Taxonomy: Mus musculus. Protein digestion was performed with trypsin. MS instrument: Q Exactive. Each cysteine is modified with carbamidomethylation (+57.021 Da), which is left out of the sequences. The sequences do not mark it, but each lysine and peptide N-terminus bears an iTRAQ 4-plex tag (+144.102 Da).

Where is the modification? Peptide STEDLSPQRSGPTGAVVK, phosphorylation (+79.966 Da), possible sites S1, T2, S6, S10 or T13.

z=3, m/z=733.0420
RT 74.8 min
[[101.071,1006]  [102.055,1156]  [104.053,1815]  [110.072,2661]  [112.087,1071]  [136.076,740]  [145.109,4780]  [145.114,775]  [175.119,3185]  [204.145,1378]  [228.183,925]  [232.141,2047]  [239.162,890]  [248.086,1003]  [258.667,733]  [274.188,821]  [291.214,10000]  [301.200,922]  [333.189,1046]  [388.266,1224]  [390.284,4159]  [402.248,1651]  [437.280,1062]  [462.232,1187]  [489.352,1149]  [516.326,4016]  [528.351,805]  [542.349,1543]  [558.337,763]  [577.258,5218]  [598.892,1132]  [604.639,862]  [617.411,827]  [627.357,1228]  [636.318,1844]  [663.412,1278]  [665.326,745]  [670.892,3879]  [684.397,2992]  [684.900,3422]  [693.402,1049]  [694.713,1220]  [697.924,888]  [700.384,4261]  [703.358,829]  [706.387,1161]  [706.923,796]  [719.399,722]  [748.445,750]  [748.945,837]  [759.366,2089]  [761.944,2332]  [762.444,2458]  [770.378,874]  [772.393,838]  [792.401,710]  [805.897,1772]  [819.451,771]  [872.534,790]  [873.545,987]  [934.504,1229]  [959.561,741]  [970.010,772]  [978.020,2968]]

Supporting ion data: b2 at 333.189, b3 at 462.232 and b4 at 577.258. Fit: S6, not T2. Judged by y10++ at 558.337, y12++ at 670.892 and y9 at 959.561, the fit is to S6 and not to S10. b1 at 232.141, b3 at 462.232 and b4 at 577.258 will fit S6 but will not fit S1. STEDLS[+79.9663]PQRSGPTGAVVK, modified at S6.

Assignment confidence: confident
Peak assignments: 291.214 [y1], 577.258 [b4], 145.109 [tag ion], 700.384 [p-H3PO4+++], 390.284 [y2], 670.892 [y12++], 762.444 [y14-H3PO4++ M+1], 761.944 [y14-H3PO4++], 759.366 [b6-H3PO4], 232.141 [b1], 805.897 [b15-H3PO4++], 204.145 [a1], 934.504 [y17-H3PO4++], 462.232 [b3], 102.055 [immonium E], 489.352 [y3], 112.087 [immonium R-NH3], 333.189 [b2], 101.071 [immonium Q], 770.378 [b14-H3PO4++], 617.411 [y5], 274.188 [y1-NH3], 872.534 [y8], 819.451 [y15-H3PO4++], 558.337 [y10++], 959.561 [y9]